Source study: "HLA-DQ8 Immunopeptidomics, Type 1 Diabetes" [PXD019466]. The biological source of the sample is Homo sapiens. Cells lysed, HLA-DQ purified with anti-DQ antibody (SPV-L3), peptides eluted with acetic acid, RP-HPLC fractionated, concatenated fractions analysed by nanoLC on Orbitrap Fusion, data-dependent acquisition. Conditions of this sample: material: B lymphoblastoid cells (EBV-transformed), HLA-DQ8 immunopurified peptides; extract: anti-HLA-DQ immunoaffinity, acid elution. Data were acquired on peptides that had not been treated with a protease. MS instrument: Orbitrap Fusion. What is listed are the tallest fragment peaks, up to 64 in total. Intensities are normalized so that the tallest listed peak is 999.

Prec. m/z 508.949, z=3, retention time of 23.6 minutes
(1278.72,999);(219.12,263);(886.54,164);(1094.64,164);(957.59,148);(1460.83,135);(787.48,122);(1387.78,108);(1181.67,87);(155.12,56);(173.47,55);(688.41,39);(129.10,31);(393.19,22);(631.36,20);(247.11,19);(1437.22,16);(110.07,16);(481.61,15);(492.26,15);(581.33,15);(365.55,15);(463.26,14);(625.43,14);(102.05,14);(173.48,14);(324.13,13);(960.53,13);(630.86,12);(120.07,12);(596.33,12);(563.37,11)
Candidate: M[+15.9949]VPSHAVVARTVGGK (high)
Monoisotopic mass: 1523.8242 Da | Share of listed intensity explained: 80% | Species: Bos taurus | Precursor neutral mass: 1523.825 Da | Stretches of unproven order: M1-V2, A9-K15
What each peak is:
- imm H, 110.07
- y1-H2O, 129.10
- a2, 219.12
- b2, 247.11
- PSHA internal, 393.19
- PSHAV internal, 492.26
- y13-H2O^2+, 630.86
- y13-NH3^2+, 631.36
- y7, 688.41
- y8, 787.48
- y9, 886.54
- y10, 957.59
- y11, 1094.64
- y12, 1181.67
- y13, 1278.72